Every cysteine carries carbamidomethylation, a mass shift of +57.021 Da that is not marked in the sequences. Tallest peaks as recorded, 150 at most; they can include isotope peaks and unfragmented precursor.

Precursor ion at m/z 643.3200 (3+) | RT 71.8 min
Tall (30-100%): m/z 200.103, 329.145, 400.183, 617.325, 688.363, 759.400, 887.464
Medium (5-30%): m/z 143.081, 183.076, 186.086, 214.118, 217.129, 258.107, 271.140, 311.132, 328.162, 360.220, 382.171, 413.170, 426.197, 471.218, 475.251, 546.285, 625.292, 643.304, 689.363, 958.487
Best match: AQETAAAAAGQAQAAAADAAAK
Confidence: 0.90
Elemental formula: C78H130N26O31; Theoretical neutral mass: 1926.9395 Da; Precursor mass error: -0.7 ppm; Matched intensity: 84%; Cleavages seen: 10 of 21; Source protein: ADP-ribosylglycohydrolase (CHLRE_11g477950v5, A0A2K3D8I0); Location: 830-851; Taxon: Chlamydomonas reinhardtii; Measured neutral mass: 1926.938 Da; Residues the ladder does not order: A1-Q2, T4-Q11, A19-K22
Explained peaks: AA internal = 143.081 | b2-NH3 = 183.076 | GQ internal = 186.086 | b2 = 200.103 | AAA internal = 214.118 | QE internal = 258.107 | AQA internal = 271.140 | b3-H2O = 311.132 | QAQ internal = 328.162 | b3 = 329.145 | y4 = 360.220 | b4-NH3 = 413.170 | y5 = 475.251 | y6 = 546.285 | y7 = 617.325 | b7-H2O = 625.292 | y8 = 688.363 | y8 iso1 = 689.363 | y9 = 759.400 | y10 = 887.464 | y11 = 958.487

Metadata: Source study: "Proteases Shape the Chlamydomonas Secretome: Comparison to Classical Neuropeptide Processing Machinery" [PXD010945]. The sample under study is from Chlamydomonas reinhardtii. Conditions of this sample: material: soluble secretome of mating gametes; extract: SDS-PAGE gel slice, tryptic digest. For digestion, trypsin was used. The mass spectrometer used for acquisition was Orbitrap Fusion.